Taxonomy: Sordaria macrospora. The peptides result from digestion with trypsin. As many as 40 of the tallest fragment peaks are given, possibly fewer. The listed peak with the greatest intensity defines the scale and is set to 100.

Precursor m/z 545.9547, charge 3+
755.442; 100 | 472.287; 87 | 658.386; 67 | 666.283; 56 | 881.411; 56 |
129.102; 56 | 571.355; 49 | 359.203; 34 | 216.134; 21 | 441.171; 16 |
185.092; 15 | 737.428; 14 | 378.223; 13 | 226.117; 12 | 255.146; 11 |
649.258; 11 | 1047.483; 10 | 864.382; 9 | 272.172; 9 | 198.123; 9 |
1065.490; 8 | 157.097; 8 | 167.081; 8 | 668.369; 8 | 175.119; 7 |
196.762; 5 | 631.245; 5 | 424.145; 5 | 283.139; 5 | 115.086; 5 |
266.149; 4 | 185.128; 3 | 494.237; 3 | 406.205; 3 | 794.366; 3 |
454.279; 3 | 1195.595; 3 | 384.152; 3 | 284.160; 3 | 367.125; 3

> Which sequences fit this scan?
SKPQGPNGDPSVLSPR
Probability correct: 98%

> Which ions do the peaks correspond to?
mz,ion
157.097,b3 2+
167.081,internal PS-H2O
175.119,y1
185.092,internal PS
198.123,b2-H2O
216.134,b2
226.117,internal PQ
255.146,y2-NH3
266.149,internal PSV-H2O
272.172,y2
283.139,internal PQG
284.160,internal PSV
359.203,y3
378.223,y7 2+
384.152,internal PNGD
454.279,y4-H2O
472.287,y4
494.237,internal PQGPN
571.355,y5
658.386,y6
737.428,y7-H2O
755.442,y7
864.382,b9-NH3
881.411,b9
1047.483,b11-H2O
1065.490,b11
1195.595,y12

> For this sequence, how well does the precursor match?
A theoretical m/z of 545.9532 puts the error at +2.8 ppm.

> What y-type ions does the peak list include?
y1, y2, y3, y4, y5, y6, y7 and y12.

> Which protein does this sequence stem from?
Pru domain-containing protein (SMACR_05728, A0A8S8ZEJ6), residues 107 to 122.

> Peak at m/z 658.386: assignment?
The ion at m/z 658.386 is y6, corresponding to the last 6 residues (SVLSPR), charge 1+.